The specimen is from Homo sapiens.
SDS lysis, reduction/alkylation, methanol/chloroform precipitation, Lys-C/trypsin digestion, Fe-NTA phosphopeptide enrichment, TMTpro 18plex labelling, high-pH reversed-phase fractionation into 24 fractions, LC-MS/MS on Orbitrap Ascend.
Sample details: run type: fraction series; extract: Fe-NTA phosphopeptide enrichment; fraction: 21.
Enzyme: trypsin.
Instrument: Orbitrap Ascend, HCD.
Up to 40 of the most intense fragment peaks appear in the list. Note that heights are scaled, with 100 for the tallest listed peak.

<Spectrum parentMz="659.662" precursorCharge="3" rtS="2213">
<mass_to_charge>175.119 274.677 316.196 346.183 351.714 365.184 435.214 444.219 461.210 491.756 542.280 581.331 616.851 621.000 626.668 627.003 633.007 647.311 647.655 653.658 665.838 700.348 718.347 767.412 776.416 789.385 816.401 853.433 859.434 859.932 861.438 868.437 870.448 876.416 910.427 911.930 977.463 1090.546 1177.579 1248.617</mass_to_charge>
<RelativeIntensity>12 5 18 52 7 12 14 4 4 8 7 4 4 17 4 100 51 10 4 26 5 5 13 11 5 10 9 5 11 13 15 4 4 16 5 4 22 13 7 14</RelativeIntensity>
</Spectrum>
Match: [TMTpro]-SRT[Phospho]ASLTSAASVDGNR
P(correct): 0.75
Other possibilities: [TMTpro]-S[Phospho]RTASLTSAASVDGNR (0.25)
From protein: Protein NDRG2 (NDRG2, Q9UN36) | Organism: Homo sapiens | Precursor neutral mass: 1975.964 Da
Annotation, taking the likeliest candidate: y1 (175.119); b2(2+) (274.677); b3-H3PO4(2+) (316.196); y3 (346.183); b4-H3PO4(2+) (351.714); b3(2+) (365.184); b5-H2O(2+) (435.214); b5(2+) (444.219); y4 (461.210); b6-H2O(2+) (491.756); b7-H2O(2+) (542.280); b9-H3PO4(2+) (581.331); b10-H3PO4(2+) (616.851); p-H3PO4(3+) (627.003); y6 (647.311); p-H2O(3+) (653.658); b10(2+) (665.838); y7 (718.347); b13-H3PO4(2+) (767.412); y8 (789.385); b13(2+) (816.401); y9 (876.416); y10 (977.463); y11 (1090.546); y12 (1177.579); y13 (1248.617)